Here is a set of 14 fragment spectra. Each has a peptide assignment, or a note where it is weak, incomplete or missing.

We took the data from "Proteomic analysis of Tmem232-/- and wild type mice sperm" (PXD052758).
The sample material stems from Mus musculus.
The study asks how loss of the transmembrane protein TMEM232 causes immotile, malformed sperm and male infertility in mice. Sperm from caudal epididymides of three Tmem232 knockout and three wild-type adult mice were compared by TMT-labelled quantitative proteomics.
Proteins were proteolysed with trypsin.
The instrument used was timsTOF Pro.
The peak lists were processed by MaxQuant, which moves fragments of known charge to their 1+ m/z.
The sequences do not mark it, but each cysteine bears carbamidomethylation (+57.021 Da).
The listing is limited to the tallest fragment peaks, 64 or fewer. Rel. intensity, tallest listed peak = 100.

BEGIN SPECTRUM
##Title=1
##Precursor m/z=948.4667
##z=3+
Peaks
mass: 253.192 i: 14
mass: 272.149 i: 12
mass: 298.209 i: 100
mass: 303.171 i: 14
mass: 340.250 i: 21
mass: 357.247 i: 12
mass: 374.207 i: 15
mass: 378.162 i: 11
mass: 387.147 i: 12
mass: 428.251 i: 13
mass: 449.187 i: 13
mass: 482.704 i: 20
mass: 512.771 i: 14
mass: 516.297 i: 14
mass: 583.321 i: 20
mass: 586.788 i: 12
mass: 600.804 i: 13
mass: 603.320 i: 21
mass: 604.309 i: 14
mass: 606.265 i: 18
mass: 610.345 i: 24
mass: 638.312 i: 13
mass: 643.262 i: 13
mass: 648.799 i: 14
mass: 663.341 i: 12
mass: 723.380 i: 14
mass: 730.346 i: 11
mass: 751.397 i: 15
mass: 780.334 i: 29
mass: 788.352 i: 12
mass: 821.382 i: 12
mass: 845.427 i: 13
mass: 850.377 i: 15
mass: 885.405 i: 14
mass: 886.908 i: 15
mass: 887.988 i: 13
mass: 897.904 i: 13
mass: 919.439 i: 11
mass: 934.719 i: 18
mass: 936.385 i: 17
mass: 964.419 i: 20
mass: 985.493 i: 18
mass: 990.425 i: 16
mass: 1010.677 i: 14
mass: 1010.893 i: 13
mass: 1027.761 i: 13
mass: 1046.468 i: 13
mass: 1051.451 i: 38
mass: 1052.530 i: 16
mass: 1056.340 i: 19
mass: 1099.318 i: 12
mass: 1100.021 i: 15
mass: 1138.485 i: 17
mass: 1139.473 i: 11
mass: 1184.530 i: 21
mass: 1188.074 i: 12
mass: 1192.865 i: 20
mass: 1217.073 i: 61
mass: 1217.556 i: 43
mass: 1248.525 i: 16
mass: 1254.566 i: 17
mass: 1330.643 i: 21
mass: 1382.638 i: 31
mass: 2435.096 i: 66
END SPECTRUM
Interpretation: AILLPMDLDAHMSALLSSGGSCSAAAQR (0.90)
Fragment matches: 298.209 = b3; 303.171 = y2; 374.207 = y3; 482.704 = y10 2+; 516.297 = y5; 603.320 = y6; 850.377 = y8; 886.908 = y18-H2O 2+; 964.419 = y10; 1051.451 = y11; 1138.485 = y12; 1217.073 = y24 2+

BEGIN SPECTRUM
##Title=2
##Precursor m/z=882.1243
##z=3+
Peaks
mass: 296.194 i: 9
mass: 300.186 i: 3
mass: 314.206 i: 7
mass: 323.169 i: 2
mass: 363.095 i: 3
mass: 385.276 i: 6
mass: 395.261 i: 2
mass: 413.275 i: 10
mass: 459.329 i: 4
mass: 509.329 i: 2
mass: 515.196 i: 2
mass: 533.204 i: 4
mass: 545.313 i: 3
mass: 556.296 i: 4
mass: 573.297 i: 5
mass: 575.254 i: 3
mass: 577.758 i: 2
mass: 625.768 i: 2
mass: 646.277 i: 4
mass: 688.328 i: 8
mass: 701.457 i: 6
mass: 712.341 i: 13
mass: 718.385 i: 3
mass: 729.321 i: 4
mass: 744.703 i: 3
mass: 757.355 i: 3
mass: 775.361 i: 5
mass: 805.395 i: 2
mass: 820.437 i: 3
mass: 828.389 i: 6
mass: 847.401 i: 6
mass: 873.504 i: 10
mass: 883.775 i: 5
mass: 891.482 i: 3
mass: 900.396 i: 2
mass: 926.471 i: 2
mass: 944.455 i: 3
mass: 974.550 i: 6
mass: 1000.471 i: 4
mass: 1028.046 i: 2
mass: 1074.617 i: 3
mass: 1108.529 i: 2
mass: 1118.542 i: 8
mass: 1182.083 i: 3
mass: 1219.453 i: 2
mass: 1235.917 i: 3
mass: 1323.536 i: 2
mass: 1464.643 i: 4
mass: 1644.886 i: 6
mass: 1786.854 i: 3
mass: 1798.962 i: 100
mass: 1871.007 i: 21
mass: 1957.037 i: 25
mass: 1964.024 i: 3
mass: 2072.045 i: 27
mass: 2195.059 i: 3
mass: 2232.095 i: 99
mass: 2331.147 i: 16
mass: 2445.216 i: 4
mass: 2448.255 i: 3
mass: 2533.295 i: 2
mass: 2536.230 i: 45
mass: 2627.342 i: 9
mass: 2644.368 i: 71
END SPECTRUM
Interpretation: LSLVCDSAPGPITMDLTGDLEALKK (0.90)
Fragment matches: 296.194 = b3-H2O; 314.206 = b3; 323.169 = internal APGP; 363.095 = internal CDS; 395.261 = b4-H2O; 413.275 = b4; 459.329 = y4; 545.313 = a5; 573.297 = b5; 688.328 = b6; 701.457 = y6; 757.355 = b7-H2O; 775.361 = b7; 828.389 = b8-H2O; 873.504 = y8; 891.482 = y17-NH3 2+; 974.550 = y9; 1000.471 = b10; 1644.886 = y15; 1798.962 = y17; 1957.037 = y19; 2072.045 = y20; 2232.095 = y21; 2331.147 = y22; 2644.368 = prec

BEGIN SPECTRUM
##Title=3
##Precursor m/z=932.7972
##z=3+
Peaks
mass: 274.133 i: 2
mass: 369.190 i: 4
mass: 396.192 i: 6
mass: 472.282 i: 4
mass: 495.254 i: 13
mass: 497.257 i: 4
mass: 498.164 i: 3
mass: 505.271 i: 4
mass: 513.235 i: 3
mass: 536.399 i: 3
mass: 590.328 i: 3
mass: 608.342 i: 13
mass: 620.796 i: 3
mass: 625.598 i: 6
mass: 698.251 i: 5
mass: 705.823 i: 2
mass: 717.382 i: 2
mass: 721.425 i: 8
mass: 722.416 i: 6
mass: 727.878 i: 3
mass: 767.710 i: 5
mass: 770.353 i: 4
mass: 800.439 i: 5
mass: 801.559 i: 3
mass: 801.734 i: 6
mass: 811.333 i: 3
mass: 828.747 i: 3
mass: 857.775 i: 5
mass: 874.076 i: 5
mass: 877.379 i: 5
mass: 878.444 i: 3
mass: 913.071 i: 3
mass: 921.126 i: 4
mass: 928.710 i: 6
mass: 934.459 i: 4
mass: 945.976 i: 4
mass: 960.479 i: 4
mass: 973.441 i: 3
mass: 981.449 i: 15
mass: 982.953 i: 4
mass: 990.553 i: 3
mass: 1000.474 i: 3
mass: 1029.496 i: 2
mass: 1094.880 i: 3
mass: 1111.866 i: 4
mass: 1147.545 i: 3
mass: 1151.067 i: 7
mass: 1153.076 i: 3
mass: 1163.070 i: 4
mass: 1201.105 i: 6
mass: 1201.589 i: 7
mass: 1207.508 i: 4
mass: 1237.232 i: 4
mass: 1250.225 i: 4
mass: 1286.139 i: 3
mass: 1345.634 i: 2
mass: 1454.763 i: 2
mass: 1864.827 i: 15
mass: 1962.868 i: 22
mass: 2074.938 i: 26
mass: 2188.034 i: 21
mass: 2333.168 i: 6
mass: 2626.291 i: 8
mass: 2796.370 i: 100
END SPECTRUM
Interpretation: LGPNGGLLYCMEYLEANLDWLRAK (0.60)
Fragment matches: 722.416 = b8; 1029.496 = y16-NH3 2+; 1151.067 = y18 2+; 2074.938 = y16; 2188.034 = y17; 2626.291 = y22; 2796.370 = prec

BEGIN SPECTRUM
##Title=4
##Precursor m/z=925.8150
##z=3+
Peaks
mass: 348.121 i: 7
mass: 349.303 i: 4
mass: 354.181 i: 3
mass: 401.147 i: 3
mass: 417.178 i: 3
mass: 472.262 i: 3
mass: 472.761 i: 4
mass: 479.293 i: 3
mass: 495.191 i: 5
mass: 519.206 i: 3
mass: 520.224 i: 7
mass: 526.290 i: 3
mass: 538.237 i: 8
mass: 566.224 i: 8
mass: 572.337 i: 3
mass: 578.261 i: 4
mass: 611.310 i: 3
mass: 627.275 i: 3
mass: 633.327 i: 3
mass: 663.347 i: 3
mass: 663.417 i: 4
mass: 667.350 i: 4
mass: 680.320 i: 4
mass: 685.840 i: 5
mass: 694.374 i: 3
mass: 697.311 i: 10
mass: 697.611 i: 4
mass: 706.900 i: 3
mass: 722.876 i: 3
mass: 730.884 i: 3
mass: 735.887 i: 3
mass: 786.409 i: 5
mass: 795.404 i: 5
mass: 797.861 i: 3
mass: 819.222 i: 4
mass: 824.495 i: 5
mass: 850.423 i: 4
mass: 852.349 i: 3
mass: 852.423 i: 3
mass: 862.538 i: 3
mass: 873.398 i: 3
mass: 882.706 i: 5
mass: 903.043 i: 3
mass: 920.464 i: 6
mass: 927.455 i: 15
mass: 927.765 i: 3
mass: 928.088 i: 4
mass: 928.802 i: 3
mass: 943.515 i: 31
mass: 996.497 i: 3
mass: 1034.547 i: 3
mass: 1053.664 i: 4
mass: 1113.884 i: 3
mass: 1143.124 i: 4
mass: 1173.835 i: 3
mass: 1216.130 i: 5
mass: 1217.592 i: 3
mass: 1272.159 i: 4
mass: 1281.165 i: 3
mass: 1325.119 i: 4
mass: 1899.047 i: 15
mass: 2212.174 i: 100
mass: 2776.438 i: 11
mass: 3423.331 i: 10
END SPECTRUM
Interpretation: KVAGAGAVGLGGDYDGVTMLPVGLEDVSK (0.60)
Fragment matches: 472.262 = y9 2+; 685.840 = b16-H2O 2+; 694.374 = y13 2+; 722.876 = y14 2+; 824.495 = b10; 943.515 = y9; 1034.547 = b23-H2O 2+

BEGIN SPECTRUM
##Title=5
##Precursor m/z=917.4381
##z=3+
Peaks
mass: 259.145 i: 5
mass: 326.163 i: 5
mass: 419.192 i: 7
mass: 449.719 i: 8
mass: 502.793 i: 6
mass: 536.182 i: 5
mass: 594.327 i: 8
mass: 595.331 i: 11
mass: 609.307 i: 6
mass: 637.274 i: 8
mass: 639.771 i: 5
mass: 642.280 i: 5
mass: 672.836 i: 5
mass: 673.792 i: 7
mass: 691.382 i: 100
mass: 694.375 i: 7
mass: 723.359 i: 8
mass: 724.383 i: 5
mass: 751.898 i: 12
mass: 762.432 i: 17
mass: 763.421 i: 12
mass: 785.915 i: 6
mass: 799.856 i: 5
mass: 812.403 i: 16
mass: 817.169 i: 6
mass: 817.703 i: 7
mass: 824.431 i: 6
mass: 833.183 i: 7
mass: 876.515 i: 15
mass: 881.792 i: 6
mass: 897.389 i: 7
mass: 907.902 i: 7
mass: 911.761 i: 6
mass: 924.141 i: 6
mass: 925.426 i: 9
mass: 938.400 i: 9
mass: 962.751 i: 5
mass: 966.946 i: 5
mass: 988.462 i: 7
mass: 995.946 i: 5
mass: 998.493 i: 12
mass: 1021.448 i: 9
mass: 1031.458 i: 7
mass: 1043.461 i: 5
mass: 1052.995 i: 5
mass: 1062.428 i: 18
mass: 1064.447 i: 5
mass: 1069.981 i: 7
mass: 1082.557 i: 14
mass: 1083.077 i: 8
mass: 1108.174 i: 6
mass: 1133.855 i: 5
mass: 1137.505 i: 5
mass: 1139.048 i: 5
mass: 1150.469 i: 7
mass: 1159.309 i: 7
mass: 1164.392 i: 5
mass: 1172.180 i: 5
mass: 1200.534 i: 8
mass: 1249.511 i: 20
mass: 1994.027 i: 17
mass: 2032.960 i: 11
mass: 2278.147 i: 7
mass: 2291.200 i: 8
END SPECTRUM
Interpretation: QNSHFSTMEWPIDGGTSLAPPPPQR (0.90)
Fragment matches: 594.327 = y5; 691.382 = y6; 694.375 = y14-H2O 2+; 751.898 = y15 2+; 762.432 = y7; 911.761 = prec-NH3 3+; 938.400 = b17 2+; 1021.448 = b19-H2O 2+; 1062.428 = b9; 1069.981 = b20-H2O 2+; 2032.960 = y19-NH3

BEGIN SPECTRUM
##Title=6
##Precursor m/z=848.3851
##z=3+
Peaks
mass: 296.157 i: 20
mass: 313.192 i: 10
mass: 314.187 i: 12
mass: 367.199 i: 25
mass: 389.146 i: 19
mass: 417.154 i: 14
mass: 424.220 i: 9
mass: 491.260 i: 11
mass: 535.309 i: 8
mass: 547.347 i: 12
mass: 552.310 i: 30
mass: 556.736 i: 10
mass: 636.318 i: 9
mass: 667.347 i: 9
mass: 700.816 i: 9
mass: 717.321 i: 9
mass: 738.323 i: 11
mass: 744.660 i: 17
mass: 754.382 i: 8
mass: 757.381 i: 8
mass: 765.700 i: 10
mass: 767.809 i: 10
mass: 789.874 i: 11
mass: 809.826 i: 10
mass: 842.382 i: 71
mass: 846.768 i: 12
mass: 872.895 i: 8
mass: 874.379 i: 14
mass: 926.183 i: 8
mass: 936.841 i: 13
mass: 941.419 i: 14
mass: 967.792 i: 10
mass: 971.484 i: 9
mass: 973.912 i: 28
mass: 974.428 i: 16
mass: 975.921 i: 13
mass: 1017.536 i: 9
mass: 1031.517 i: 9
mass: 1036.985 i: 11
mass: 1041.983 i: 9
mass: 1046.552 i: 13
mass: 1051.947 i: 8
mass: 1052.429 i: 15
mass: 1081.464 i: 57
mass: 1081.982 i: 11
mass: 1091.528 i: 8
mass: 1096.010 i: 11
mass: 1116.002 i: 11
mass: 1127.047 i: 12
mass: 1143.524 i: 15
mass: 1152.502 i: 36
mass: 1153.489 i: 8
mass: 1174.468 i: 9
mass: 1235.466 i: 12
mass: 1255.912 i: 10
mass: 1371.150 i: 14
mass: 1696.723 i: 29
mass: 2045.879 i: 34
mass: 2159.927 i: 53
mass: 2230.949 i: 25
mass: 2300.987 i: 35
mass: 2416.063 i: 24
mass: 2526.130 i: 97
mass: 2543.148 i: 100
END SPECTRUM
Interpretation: QLAAGGVSDCLAKCEGETDFVCR (0.90)
Fragment matches: 296.157 = b3-NH3; 313.192 = b3; 367.199 = b4-NH3; 389.146 = internal DCL; 424.220 = b5-NH3; 556.736 = y9 2+; 636.318 = b13 2+; 667.347 = b8-NH3; 842.382 = prec-H2O 3+; 941.419 = b10-H2O; 973.912 = y16 2+; 1051.947 = y18 2+; 1096.010 = b21-H2O 2+; 1143.524 = b12; 2045.879 = y17; 2159.927 = y19; 2230.949 = y20

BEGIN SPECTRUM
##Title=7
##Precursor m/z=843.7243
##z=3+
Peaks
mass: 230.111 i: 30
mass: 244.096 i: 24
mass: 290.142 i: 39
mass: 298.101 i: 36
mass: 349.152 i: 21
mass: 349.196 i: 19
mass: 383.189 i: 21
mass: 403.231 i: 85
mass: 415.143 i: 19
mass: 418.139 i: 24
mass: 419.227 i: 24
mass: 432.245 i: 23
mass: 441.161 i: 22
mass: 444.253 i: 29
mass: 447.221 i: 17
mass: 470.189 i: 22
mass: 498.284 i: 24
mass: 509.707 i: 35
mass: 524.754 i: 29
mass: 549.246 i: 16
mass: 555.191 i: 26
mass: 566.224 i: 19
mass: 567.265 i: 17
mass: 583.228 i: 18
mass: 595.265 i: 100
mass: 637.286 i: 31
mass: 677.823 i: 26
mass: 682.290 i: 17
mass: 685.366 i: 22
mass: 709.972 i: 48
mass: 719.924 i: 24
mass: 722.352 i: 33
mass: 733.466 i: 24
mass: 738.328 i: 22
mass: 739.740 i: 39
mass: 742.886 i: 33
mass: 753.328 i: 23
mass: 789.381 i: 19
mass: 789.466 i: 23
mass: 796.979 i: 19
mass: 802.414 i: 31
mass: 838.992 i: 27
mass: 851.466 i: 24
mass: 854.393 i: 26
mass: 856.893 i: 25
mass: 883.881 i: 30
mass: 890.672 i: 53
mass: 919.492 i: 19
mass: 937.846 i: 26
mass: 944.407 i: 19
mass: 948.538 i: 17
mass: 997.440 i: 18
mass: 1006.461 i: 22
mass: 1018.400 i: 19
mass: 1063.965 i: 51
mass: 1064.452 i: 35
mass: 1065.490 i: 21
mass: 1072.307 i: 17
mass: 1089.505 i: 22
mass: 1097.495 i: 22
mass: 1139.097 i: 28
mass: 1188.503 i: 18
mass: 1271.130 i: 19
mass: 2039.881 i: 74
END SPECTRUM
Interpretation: AAFLSPDDPAVWAGLMAACHADDK (0.60)
Fragment matches: 403.231 = b4; 509.707 = y9 2+; 856.893 = y16 2+; 1018.400 = y9; 1063.965 = y20 2+; 1188.503 = y11; 2039.881 = y19

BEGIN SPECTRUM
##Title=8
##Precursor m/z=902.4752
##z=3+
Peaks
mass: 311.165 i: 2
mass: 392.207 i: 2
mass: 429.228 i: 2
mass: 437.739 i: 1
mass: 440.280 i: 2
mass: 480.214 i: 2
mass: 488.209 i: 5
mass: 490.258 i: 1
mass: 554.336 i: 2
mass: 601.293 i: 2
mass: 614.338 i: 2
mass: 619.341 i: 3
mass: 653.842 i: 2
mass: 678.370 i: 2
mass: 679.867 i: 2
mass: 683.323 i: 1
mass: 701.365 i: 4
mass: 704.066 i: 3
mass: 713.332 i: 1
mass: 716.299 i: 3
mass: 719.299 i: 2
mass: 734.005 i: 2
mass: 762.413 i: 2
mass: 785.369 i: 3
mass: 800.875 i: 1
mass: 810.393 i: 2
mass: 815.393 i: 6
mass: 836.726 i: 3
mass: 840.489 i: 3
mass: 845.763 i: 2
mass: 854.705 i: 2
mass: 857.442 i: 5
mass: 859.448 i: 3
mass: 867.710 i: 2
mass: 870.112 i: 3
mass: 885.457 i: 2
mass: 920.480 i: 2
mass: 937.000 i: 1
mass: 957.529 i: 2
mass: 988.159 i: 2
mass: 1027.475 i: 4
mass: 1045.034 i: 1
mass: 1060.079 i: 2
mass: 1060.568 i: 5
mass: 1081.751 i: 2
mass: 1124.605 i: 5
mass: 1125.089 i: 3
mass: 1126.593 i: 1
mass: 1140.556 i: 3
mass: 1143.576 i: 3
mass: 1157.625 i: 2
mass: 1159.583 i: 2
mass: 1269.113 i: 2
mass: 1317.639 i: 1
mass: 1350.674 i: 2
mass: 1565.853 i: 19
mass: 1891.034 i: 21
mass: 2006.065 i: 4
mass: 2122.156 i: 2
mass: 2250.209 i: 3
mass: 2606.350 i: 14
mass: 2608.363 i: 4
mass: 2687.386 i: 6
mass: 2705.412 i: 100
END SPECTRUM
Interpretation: VPNFELDPDIPLQASLVHTTETIR (0.90)
Fragment matches: 429.228 = y7 2+; 614.338 = y11 2+; 619.341 = y5; 678.370 = y12 2+; 815.393 = b7; 857.442 = y7; 937.000 = y17-H2O 2+; 1027.475 = b9; 1060.079 = y19 2+; 1124.605 = y20 2+; 1140.556 = b10; 1350.674 = b12; 1565.853 = y14; 1891.034 = y17; 2006.065 = y18; 2606.350 = y23; 2705.412 = prec

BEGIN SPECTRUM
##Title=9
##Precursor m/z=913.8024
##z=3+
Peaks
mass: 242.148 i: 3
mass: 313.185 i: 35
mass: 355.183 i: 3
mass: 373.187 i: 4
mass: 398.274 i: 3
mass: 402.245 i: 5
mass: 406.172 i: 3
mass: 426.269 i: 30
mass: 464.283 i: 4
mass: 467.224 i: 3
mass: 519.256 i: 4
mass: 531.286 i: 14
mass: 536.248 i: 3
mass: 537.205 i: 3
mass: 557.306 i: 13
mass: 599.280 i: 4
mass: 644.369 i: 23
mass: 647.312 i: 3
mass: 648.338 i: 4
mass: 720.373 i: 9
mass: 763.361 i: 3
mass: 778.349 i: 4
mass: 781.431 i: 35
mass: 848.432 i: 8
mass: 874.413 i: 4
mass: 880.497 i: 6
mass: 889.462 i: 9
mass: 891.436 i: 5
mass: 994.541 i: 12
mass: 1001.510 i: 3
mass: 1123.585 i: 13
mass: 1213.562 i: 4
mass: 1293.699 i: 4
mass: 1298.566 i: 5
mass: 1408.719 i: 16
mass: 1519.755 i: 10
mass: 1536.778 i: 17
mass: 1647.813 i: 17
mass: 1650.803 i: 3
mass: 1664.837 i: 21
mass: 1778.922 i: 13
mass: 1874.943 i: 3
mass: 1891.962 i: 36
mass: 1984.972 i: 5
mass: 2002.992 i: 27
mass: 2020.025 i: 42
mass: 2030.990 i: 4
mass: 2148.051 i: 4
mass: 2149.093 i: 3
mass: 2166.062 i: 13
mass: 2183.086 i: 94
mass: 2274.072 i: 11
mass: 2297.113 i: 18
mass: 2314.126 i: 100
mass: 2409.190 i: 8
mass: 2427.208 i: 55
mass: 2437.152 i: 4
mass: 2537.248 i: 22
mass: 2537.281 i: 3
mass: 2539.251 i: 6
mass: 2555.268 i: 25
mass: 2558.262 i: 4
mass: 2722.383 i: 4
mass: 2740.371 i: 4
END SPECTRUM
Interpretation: AIQIMYQNLQQDGLENVHLEQVR (0.99)
Fragment matches: 242.148 = internal IQ; 313.185 = b3; 373.187 = internal QIM; 398.274 = a4; 402.245 = y3; 406.172 = internal YQN; 426.269 = b4; 519.256 = internal YQNL; 531.286 = y4; 557.306 = b5; 644.369 = y5; 720.373 = b6; 781.431 = y6; 848.432 = b7; 880.497 = y7; 889.462 = y15 2+; 994.541 = y8; 1001.510 = y17-H2O 2+; 1123.585 = y9; 1293.699 = y11; 1408.719 = y12; 1519.755 = y13-NH3; 1536.778 = y13; 1647.813 = y14-NH3; 1664.837 = y14; 1874.943 = y16-NH3; 1891.962 = y16; 2002.992 = y17-NH3; 2020.025 = y17; 2166.062 = y18-NH3; 2183.086 = y18; 2297.113 = y19-NH3; 2314.126 = y19; 2409.190 = y20-H2O; 2427.208 = y20; 2537.248 = y21-H2O; 2555.268 = y21

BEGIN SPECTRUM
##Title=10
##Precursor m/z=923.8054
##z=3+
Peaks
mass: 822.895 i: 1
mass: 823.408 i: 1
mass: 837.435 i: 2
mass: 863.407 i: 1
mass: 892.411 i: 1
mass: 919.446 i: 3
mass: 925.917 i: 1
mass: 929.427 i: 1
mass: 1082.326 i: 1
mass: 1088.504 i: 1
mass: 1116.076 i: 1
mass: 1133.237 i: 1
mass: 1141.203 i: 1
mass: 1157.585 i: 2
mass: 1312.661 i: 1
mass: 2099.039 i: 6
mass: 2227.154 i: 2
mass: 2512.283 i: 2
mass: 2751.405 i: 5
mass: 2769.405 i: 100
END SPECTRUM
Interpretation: GTTPVSKPLEDIEARPDMQLESDLK (0.60)
Fragment matches: 837.435 = b16-H2O 2+; 1157.585 = y20 2+; 2099.039 = y18; 2227.154 = y19; 2769.405 = prec

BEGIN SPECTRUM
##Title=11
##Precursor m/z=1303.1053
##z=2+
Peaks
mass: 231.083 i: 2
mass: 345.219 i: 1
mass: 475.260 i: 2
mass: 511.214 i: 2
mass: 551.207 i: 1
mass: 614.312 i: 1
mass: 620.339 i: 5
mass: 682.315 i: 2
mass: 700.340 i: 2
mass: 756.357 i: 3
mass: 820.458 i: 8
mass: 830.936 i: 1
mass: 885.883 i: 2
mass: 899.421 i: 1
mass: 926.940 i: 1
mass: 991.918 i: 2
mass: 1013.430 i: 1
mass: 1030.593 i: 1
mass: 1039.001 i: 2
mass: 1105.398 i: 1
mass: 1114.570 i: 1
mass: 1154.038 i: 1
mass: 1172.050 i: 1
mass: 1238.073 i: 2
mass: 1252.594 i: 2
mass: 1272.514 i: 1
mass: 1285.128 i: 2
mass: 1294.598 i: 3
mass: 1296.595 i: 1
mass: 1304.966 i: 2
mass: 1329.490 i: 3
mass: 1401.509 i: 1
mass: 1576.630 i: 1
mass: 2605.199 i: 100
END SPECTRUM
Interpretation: LDANDLGGPCSSNCNPITVQFTPK (0.90)
Fragment matches: 345.219 = y3; 475.260 = y4-NH3; 511.214 = b5-H2O; 620.339 = y5; 682.315 = b7-NH3; 756.357 = b8; 820.458 = y7; 1013.430 = b10; 1030.593 = y9; 1039.001 = y19 2+; 1238.073 = y23-NH3 2+; 1294.598 = prec-NH3 2+; 2605.199 = prec

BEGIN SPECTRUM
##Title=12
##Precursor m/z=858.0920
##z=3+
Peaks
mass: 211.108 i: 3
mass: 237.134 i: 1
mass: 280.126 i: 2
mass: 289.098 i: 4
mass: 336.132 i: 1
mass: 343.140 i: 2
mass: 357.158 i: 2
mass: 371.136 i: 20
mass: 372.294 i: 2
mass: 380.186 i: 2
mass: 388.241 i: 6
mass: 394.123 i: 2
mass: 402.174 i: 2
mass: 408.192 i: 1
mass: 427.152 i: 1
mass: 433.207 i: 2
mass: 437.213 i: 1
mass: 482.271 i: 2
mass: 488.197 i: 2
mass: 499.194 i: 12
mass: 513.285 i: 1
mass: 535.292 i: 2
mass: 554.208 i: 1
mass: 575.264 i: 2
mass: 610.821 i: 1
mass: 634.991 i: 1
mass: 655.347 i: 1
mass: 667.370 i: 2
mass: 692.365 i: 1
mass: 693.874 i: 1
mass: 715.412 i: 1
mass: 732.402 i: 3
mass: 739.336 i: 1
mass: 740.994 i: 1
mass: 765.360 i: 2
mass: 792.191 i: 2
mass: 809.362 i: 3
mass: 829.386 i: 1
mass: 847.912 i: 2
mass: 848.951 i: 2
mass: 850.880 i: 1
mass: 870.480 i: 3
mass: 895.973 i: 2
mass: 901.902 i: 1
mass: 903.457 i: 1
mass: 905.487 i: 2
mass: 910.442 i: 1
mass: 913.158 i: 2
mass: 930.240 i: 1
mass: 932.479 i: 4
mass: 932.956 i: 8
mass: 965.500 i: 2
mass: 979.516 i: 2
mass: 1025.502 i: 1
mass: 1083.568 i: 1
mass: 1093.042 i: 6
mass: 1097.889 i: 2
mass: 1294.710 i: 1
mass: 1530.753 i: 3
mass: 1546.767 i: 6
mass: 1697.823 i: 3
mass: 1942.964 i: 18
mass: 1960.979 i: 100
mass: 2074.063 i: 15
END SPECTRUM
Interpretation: [Gln->pyro-Glu]-QVCQLPGLFCYAQHIASIDGRR (0.90)
Fragment matches: 211.108 = b2; 289.098 = internal CQ; 343.140 = a3; 371.136 = b3; 388.241 = y3; 499.194 = b4; 575.264 = internal PGLFC; 693.874 = y12 2+; 765.360 = y13-NH3 2+; 870.480 = y8-NH3; 932.479 = y16 2+; 1093.042 = y19-NH3 2+; 1546.767 = y13; 1942.964 = y17-H2O; 1960.979 = y17; 2074.063 = y18

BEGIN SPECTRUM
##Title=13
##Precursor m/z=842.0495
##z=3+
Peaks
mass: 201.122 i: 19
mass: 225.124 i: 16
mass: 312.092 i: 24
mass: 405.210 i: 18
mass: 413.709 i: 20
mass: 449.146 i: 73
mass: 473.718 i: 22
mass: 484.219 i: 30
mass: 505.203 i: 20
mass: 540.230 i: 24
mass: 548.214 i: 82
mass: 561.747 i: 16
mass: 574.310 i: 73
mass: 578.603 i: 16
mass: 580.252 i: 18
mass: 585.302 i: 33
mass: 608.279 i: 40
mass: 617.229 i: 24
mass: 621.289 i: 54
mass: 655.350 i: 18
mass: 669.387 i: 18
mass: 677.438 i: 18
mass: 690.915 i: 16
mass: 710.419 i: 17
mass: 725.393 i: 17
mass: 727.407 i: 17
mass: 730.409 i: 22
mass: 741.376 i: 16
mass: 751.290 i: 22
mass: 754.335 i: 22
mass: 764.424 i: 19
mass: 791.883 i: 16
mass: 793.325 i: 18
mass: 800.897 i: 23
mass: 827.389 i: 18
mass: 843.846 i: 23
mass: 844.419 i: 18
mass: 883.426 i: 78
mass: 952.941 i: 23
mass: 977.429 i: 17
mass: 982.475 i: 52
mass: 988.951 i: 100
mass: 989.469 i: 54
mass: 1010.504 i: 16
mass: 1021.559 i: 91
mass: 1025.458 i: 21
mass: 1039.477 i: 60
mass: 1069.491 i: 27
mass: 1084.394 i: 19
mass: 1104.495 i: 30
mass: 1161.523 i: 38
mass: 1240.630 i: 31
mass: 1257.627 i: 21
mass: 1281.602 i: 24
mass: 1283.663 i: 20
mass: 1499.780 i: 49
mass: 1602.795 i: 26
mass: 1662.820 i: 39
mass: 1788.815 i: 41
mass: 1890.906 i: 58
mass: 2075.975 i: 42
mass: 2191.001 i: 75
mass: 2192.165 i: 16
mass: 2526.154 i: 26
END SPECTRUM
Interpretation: M[Oxidation]WDVSTGMCLMTLVGHDNWVR (0.98)
Fragment matches: 413.709 = y6 2+; 449.146 = b3; 484.219 = b4-CH4SO; 548.214 = b4; 574.310 = y4; 617.229 = b5-H2O; 791.883 = y13-H2O 2+; 793.325 = b7; 800.897 = y13 2+; 883.426 = y7; 982.475 = y8; 988.951 = y17 2+; 1084.394 = b9; 1788.815 = y15; 2075.975 = y18; 2191.001 = y19

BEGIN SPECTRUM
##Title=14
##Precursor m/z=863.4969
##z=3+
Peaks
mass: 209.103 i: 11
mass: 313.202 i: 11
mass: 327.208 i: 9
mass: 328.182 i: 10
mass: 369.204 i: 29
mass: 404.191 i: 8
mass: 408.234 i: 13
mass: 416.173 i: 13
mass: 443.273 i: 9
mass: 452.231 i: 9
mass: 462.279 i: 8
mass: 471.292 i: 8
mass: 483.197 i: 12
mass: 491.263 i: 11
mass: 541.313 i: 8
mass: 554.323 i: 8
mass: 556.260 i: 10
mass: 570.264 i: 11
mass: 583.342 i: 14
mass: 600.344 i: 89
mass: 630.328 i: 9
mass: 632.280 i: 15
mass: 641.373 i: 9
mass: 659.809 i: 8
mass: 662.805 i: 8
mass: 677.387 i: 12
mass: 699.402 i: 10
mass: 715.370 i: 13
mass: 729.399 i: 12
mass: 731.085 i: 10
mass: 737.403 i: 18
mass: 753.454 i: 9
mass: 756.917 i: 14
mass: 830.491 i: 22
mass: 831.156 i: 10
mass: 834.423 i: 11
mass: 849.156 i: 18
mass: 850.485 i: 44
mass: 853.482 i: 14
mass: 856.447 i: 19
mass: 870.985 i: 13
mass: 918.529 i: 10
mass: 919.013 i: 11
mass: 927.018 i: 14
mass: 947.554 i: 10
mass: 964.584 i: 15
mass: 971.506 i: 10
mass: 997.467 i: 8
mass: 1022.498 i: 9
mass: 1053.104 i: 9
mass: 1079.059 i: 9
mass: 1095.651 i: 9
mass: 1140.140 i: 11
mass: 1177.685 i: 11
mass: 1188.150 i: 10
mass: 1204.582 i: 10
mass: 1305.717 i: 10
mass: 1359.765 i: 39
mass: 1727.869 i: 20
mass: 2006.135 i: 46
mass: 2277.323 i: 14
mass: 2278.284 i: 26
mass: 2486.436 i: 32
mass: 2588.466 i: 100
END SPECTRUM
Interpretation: TPLSALGLKPHNPADILLHPTGVAR (0.90)
Fragment matches: 369.204 = y7 2+; 583.342 = b6; 600.344 = y6; 632.280 = internal PHNPAD; 699.402 = b14 2+; 737.403 = y7; 753.454 = b8; 756.917 = b15 2+; 850.485 = y8; 918.529 = y17 2+; 1095.651 = y21 2+; 1359.765 = y13; 2006.135 = y19; 2277.323 = y22; 2588.466 = prec